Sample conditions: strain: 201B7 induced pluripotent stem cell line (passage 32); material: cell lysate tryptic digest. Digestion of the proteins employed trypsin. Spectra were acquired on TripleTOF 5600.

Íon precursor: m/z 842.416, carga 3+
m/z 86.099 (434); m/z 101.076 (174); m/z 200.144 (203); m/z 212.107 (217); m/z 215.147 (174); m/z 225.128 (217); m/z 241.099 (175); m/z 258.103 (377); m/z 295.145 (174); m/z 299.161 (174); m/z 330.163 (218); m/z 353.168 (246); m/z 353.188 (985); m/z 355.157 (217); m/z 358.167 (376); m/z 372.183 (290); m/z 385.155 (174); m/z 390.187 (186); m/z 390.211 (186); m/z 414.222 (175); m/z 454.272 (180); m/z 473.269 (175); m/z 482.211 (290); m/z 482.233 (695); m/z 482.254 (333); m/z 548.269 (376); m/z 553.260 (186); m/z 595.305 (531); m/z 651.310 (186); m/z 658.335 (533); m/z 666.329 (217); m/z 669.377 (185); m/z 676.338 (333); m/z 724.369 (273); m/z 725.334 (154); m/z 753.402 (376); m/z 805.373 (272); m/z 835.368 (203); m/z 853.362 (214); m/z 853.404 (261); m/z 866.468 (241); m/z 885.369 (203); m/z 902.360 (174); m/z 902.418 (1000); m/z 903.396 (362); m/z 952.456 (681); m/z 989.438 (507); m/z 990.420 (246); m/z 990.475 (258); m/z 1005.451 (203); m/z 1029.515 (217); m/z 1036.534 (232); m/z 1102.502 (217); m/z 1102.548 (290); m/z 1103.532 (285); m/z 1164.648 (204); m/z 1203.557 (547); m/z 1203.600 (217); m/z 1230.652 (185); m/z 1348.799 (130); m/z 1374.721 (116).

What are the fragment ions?
imm(L/I) (86.099), b2 (225.128), b3 (353.188), y3-H2O (372.183), b4 (482.233), y5 (548.269), b5 (595.305), y6 (676.338), b6 (724.369), y7 (805.373), b7-H2O (835.368), b7 (853.404), y8 (902.418), b8 (952.456), y9 (989.438), y10 (1102.548), y11 (1203.600)

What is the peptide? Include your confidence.
1. [-17.0265]-QIQELEEVLSGLTLSPEQGTNEK	near certain, 99%